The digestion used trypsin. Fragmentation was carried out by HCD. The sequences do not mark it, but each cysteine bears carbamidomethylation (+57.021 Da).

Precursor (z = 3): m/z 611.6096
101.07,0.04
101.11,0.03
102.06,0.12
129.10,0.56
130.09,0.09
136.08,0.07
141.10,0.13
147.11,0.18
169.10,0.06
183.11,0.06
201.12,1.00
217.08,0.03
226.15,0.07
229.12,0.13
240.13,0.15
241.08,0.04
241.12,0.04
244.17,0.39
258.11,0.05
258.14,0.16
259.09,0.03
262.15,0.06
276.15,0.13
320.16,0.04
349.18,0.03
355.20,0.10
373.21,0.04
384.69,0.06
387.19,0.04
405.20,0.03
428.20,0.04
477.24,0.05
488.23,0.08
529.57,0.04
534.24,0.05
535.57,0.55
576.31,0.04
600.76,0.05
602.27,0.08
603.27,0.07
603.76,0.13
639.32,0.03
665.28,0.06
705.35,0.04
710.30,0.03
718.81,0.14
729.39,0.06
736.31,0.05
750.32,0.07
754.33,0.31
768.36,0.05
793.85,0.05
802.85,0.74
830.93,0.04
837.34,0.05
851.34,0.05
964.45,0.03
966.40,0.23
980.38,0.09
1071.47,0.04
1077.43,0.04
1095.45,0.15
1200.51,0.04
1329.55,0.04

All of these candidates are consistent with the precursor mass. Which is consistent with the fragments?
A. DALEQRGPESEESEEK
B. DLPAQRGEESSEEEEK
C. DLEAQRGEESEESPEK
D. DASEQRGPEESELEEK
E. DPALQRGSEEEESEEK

DLPAQRGEESSEEEEK (B).

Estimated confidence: 0.99
Peak assignments: 101.07 imm Q | 101.11 imm K | 102.06 imm E | 129.10 y1-H2O | 130.09 y1-NH3 | 141.10 int. PA-CO | 147.11 y1 | 169.10 int. PA | 201.12 a2 | 217.08 int. ES | 229.12 b2 | 241.08 int. EE-H2O | 258.14 y2-H2O | 259.09 int. EE | 276.15 y2 | 387.19 y3-H2O | 405.20 y3 | 534.24 y4 | 535.57 y14+++ | 639.32 int. PAQRGE | 710.30 y12-NH3++ | 718.81 y12++ | 754.33 y13++ | 793.85 y14-H2O++ | 802.85 y14++ | 837.34 y7